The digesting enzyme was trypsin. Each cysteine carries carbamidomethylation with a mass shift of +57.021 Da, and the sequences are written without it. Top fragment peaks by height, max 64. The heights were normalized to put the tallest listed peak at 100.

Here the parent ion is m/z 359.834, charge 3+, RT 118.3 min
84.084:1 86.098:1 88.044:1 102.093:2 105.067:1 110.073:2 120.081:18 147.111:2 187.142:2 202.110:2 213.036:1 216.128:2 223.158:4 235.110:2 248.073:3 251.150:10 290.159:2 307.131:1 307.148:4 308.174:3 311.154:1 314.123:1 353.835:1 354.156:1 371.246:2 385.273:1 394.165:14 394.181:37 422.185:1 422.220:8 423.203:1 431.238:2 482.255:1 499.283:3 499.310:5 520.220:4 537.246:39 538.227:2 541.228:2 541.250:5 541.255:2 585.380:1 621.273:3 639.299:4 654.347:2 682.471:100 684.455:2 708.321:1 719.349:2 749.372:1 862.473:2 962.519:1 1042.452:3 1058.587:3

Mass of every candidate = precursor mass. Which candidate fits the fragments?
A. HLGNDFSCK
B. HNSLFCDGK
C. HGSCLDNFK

Candidate A: HLGNDFSCK. b and y ions matched to peaks: 8 for A, 1 for B and 1 for C.

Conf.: firm, 99%
Annotated peaks: b5 at 537.246, y3 at 394.181, immonium F at 120.081, b2 at 251.150, b4 at 422.220, y4 at 541.250, y2 at 307.148, a2 at 223.158, b5-17 at 520.220, internal SC at 248.073, b3 at 308.174, b3-18 at 290.159, y1 at 147.111, internal FS at 235.110, immonium H at 110.073, immonium L/I at 86.098, prec-18^3 at 353.835, prec-17^3 at 354.156, immonium K-17 at 84.084